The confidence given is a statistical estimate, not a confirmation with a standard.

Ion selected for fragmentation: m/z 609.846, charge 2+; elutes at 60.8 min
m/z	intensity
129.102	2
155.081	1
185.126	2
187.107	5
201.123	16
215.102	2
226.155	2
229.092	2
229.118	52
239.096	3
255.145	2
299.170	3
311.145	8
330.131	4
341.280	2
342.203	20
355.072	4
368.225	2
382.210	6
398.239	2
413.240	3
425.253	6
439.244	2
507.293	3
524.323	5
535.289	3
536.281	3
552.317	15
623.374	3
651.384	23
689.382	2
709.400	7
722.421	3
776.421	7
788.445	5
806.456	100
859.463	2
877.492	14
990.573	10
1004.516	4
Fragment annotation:
806.456,y6
877.492,y7
439.244,y7^2
990.573,y8
229.118,b2
342.203,b3
413.240,b4
201.123,a2
Candidate peptides:
- VELAQNIYLR, 65%
- VEALQNIYLR, 10%
The order of two neighbouring residues is in doubt.
Neutral mass: 1217.677 Da

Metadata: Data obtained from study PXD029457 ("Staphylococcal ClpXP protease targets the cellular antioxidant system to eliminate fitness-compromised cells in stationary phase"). In terms of species, the sample is from Staphylococcus aureus. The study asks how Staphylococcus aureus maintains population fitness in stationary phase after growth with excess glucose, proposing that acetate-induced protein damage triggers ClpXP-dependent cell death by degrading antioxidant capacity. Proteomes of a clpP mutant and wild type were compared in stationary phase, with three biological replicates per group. For digestion, trypsin was used. Instrument = Orbitrap Fusion Lumos.